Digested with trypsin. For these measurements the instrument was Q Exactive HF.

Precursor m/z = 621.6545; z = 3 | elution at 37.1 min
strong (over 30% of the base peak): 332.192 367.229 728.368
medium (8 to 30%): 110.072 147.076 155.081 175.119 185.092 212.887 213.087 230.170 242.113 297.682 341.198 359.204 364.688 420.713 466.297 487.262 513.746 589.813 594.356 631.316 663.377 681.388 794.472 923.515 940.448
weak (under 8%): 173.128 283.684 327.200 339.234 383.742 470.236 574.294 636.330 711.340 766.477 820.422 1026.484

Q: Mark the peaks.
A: 175.12 = y1 +R, 487.26 = y5, 574.29 = y6 +S, 631.32 = y7 +G, 728.37 = y8 +P, 364.69 = y8^2, 940.45 = y10 +PD, 367.23 = b1 +[+229.1629]-H, 466.30 = b2 +V, 594.36 = b3 +Q, 297.68 = b3^2, 681.39 = b4 +S, 341.20 = b4^2, 794.47 = b5 +L, 923.52 = b6 +E, 470.24 = y5-NH3, 711.34 = y8-NH3, 663.38 = b4-H2O, 332.19 = b4-H2O^2, 636.33 = b10-H2O^2, 339.23 = a1, 766.48 = a5, 155.08 = internal PG, 185.09 = internal SP, 213.09 = internal PD, 242.11 = internal PGS, 110.07 = immonium H, 230.17 = cleaved tag

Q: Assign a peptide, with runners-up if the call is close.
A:
1) [+229.1629]-HVQSLEPDPGSPGSAR - near certain

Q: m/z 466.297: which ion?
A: The peak at m/z 466.297 is b2: the first 2 residues (HV), charge 1+.

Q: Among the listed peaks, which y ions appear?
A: y1, y5, y6, y7, y8 and y10.

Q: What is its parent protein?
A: ADP-ribosylhydrolase ARH3 (ADPRS, F7AG92), residues 55 to 70.

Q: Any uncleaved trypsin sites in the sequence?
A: There are none.